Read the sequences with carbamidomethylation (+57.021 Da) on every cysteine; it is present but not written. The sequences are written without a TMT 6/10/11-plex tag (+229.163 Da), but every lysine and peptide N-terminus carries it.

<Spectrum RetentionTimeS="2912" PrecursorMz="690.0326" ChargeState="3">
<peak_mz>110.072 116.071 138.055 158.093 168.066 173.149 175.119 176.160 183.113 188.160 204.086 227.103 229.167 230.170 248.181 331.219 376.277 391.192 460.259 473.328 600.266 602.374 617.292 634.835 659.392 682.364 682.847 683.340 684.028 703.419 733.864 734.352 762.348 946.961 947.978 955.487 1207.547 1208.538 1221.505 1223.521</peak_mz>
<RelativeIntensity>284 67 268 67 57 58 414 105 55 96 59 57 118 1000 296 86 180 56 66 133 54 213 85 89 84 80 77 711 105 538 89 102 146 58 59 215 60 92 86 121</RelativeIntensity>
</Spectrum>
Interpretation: TEGESCKN(deam)TPEK
P(correct): 65%
Close rivals: anything else (prob. 35%)
Ions assigned:
230.170,tag ion
331.219,b1
376.277,y1
460.259,b2
602.374,y3
683.340,b8++
684.028,p-H2O+++
703.419,y4
733.864,b9++

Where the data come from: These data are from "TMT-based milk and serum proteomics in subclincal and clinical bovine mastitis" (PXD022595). The sample derives from Bos taurus. Naturally occurring bovine mastitis was studied by quantifying milk and serum proteome changes in healthy cows, cows with subclinical mastitis and cows with clinical mastitis. Samples from individual cows were TMT sixplex labelled together with a pooled internal standard and analysed by shotgun LC-MS/MS; these runs are the serum sets. Experimental condition: material: serum. The protease used was trypsin. These spectra were measured on Q Exactive.